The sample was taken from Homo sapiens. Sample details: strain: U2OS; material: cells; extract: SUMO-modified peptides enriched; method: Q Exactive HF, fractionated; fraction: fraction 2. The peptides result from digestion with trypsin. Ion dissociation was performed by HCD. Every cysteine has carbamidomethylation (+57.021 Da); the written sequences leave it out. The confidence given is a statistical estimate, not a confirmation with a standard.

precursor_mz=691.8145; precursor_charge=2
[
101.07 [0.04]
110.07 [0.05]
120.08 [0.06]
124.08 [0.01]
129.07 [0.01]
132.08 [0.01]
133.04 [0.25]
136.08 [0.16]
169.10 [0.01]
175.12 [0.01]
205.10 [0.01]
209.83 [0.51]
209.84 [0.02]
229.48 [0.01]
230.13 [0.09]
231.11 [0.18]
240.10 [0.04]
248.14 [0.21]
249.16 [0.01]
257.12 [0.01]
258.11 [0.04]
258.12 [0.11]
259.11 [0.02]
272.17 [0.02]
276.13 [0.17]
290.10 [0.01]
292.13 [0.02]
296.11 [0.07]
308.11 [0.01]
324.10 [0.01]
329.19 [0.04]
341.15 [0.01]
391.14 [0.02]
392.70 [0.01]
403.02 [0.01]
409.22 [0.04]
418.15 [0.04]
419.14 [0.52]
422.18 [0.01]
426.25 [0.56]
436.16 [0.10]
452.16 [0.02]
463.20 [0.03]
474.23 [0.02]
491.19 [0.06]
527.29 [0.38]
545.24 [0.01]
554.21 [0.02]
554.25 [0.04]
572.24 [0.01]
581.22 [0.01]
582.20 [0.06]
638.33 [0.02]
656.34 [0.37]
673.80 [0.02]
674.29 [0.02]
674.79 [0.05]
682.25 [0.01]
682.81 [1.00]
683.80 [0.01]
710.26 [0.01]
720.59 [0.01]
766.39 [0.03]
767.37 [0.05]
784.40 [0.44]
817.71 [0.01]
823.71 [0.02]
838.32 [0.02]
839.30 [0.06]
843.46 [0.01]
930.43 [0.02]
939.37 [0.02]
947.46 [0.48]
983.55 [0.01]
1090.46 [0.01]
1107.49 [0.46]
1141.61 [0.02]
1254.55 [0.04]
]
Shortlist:
- QFCYQETPGPR (prob. 99%)
Molecular formula: C60H87N17O19S
Share of listed intensity explained: 82%
Bonds covered: 10 of 10
Order not fixed by the main ion series: none
Ions assigned: 682.81 p-H2O++ | 426.25 y4 | 419.14 b3-NH3 | 947.46 y8 | 1107.49 y9 | 784.40 y7 | 527.29 y5 | 656.34 y6 | 133.04 immonium C(cam) | 248.14 a2 | 276.13 b2 | 136.08 immonium Y | 258.12 b2-H2O | 436.16 b3 | 296.11 internal CY-CO | 582.20 b4-NH3 | 120.08 immonium F | 839.30 b6-NH3 | 767.37 y7-NH3 | 329.19 y3 | 554.25 y9++ | 101.07 a1 | 409.22 y4-NH3 | 240.10 internal QE-H2O | 418.15 b3-H2O | 1254.55 y10 | 258.11 internal QE | 766.39 y7-H2O | 259.11 b2-NH3 | 452.16 internal CYQ | 838.32 b6-H2O | 638.33 y6-H2O | 292.13 internal YQ | 474.23 y8++ | 939.37 b7-H2O | 930.43 y8-NH3 | 272.17 y2 | 324.10 internal CY | 581.22 b4-H2O | 175.12 y1 | 1090.46 y9-NH3 | 710.26 b5-NH3 | 308.11 internal FC | 545.24 y9-H2O++ | 392.70 y7++